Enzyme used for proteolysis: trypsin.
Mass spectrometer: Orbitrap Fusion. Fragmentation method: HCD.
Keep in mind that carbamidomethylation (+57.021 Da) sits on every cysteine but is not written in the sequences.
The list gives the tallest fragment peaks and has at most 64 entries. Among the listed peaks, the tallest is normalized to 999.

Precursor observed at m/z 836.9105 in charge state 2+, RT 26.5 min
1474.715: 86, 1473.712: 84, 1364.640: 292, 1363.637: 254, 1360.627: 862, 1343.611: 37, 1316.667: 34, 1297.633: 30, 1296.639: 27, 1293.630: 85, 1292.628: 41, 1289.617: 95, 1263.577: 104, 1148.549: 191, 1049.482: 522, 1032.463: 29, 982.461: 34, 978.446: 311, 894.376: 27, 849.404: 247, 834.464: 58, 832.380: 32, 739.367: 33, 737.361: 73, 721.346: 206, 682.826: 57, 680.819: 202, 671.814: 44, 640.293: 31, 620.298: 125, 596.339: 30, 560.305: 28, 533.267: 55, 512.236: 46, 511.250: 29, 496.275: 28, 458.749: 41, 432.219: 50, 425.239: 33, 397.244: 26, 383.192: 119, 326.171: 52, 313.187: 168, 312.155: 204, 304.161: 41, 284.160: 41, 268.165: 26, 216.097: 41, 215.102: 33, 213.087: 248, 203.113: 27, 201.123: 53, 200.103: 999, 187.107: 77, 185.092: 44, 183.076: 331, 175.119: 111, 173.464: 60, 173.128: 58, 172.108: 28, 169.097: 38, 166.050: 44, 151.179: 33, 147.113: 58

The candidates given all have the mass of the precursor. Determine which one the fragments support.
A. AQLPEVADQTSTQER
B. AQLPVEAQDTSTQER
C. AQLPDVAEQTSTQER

Result: C, AQLPDVAEQTSTQER. Matched b and y ions by option: 14 for A, 13 for B and 17 for C.

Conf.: very strong, 99%
Peak labels: [(172.108, "a2"), (175.119, "y1"), (183.076, "b2-NH3"), (185.092, "PD-CO internal"), (187.107, "DV-CO internal"), (200.103, "b2"), (213.087, "PD internal"), (215.102, "DV internal"), (304.161, "y2"), (312.155, "PDV internal"), (313.187, "b3"), (326.171, "LPD internal"), (383.192, "PDVA internal"), (425.239, "LPDV internal"), (432.219, "y3"), (512.236, "PDVAE internal"), (533.267, "y4"), (620.298, "y5"), (640.293, "PDVAEQ internal"), (671.814, "y12-H2O^2"), (680.819, "y12^2"), (721.346, "y6"), (737.361, "y13^2"), (832.380, "y7-NH3"), (849.404, "y7"), (978.446, "y8"), (1032.463, "y9-NH3"), (1049.482, "y9"), (1148.549, "y10"), (1263.577, "y11"), (1343.611, "y12-NH3"), (1360.627, "y12"), (1473.712, "y13"), (1474.715, "y13 13C")]